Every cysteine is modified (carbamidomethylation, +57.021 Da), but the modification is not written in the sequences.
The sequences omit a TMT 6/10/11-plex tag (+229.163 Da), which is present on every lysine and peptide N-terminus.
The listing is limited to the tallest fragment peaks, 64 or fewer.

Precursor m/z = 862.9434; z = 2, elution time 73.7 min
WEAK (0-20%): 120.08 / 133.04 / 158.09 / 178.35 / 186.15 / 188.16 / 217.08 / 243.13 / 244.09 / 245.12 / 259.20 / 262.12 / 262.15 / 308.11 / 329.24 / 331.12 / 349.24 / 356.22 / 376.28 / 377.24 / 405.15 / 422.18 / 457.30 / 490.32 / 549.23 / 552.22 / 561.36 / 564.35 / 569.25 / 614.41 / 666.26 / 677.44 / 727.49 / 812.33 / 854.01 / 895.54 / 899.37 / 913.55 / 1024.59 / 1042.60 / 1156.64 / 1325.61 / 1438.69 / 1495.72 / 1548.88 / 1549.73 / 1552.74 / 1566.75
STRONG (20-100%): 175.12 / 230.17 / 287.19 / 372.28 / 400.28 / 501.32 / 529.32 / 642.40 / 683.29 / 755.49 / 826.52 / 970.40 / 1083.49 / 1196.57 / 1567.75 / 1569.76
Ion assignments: y1 +R (175.12) | y2 +S (262.15) | y3 +C (422.18) | y4 +F (569.25) | y5 +N (683.29) | y6 +E (812.33) | y7 +S (899.37) | y8 +A (970.40) | y9 +I (1083.49) | y10 +L (1196.57) | y11 +E (1325.61) | y12 +L (1438.69) | b1 +G (287.19) | b2 +L (400.28) | b3 +E (529.32) | b4 +L (642.40) | b5 +I (755.49) | b6 +A (826.52) | b7 +S (913.55) | b8 +E (1042.60) | b9 +N (1156.64) | y1-NH3 (158.09) | y2-NH3 (245.12) | y3-NH3 (405.15) | y4-NH3 (552.22) | y5-NH3 (666.26) | b7-H2O (895.54) | b8-H2O (1024.59) | a1 (259.20) | a2 (372.28) | a3 (501.32) | a4 (614.41) | a5 (727.49) | SE internal (217.08) | LE internal (243.13) | EN internal (244.09) | NF internal (262.12) | FC internal (308.11) | SEN internal (331.12) | LEL internal (356.22) | immonium F (120.08) | immonium C(cam) (133.04) | tag ion (230.17)
Peptide: GLELIASENFCSR
Probability: 99%
Chemical formula: C71[13C]4H122N19[15N]O24S
Monoisotopic mass: 1723.8766 Da
Error: -2.5 ppm
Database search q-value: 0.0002
Order taken from the database: none

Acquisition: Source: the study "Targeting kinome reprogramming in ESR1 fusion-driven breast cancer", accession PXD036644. Species listed for the study: Homo sapiens and Mus musculus. Recorded for this sample: material: patient-derived xenograft tumor; clinical group: ER-positive breast cancer; fraction: 04. Proteins were proteolysed with trypsin. Fragmentation: HCD; instrument: LTQ Orbitrap.